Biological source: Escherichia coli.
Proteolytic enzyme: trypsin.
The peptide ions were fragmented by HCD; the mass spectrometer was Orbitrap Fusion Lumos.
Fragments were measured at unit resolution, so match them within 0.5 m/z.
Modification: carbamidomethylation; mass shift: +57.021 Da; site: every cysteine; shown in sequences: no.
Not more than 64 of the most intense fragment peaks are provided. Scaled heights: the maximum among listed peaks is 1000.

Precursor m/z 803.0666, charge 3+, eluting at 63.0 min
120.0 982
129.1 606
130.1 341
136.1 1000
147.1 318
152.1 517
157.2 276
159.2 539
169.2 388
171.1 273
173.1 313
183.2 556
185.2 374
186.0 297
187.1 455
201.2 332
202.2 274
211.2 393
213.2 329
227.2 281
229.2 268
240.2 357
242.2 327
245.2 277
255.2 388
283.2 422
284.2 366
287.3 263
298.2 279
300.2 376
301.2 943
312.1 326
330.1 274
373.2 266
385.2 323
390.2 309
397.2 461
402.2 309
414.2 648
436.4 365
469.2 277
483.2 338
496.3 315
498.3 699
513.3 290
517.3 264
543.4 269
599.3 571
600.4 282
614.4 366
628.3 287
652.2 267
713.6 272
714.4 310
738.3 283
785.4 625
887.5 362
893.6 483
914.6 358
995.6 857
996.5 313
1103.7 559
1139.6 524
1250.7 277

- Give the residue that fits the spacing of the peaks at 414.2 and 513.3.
  Observed difference: 99.1. Matching residue: valine (V). Residue mass: 99.1.

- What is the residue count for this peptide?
  23 residues long.

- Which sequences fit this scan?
  NSVLVDNGDLIQGSPLADYMSAK
Probability correct: 0.99

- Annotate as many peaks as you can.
  129.1 y1-H2O | 136.1 immonium Y | 147.1 y1 | 283.2 b3-H2O | 287.3 y3-H2O | 300.2 y5(2+) | 301.2 b3 | 414.2 b4 | 436.4 y4 | 498.3 y9(2+) | 513.3 b5 | 599.3 y5 | 600.4 y5+i | 628.3 b6 | 714.4 y6 | 738.3 y14-H2O(2+) | 785.4 y7 | 914.6 b9 | 995.6 y9 | 996.5 y9+i | 1103.7 y21(2+) | 1139.6 y11 | 1250.7 b12-H2O or y12-NH3

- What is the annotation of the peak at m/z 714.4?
  The ion at m/z 714.4 is y6, corresponding to the last 6 residues (DYMSAK), charge 1+.

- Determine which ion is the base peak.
  m/z 136.1 = immonium Y; the immonium ion of tyrosine.

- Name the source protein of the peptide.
  2',3'-cyclic-nucleotide 2'-phosphodiesterase/3'-nucleotidase (cpdB, P08331), residues 68 to 90.